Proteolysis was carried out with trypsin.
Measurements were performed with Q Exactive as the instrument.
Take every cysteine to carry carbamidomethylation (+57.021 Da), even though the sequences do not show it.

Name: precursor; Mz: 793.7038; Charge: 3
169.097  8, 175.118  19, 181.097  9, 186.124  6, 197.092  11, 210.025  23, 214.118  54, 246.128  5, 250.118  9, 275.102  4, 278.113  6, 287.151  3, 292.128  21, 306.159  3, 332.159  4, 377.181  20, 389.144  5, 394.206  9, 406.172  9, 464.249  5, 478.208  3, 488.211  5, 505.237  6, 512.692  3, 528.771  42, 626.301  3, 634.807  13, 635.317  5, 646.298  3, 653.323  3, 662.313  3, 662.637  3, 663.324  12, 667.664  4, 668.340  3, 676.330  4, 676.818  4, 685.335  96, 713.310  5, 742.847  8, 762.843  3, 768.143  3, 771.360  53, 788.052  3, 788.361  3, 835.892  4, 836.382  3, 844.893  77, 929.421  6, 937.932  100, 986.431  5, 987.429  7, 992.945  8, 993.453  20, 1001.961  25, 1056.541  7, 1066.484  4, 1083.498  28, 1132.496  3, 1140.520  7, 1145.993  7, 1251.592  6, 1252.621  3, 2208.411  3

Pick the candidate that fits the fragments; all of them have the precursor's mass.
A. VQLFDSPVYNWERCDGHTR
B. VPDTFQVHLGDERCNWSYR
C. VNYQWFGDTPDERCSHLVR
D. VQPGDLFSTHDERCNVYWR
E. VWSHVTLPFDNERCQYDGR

C, namely VNYQWFGDTPDERCSHLVR. Matched b and y ions: 2 for A, 2 for B, 16 for C, 2 for D and 2 for E.

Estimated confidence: 99%
Interpreted peaks: 175.118 = y(1), 464.249 = y(7)++, 1056.541 = y(8), 528.771 = y(8)++, 634.807 = y(10)++, 685.335 = y(11)++, 742.847 = y(12)++, 771.360 = y(13)++, 844.893 = y(14)++, 937.932 = y(15)++, 1001.961 = y(16)++, 1083.498 = y(17)++, 1140.520 = y(18)++, 214.118 = b(2), 377.181 = b(3), 505.237 = b(4), 1251.592 = y(10)-NH3, 626.301 = y(10)-NH3++, 676.330 = y(11)-H2O++, 676.818 = y(11)-NH3++, 762.843 = y(13)-NH3++, 835.892 = y(14)-H2O++, 836.382 = y(14)-NH3++, 929.421 = y(15)-NH3++, 992.945 = y(16)-H2O++, 993.453 = y(16)-NH3++, 197.092 = b(2)-NH3, 488.211 = b(4)-NH3, 186.124 = a(2), 250.118 = internal NY-CO, 278.113 = internal NY, 292.128 = internal YQ, 406.172 = internal NYQ, 478.208 = internal YQW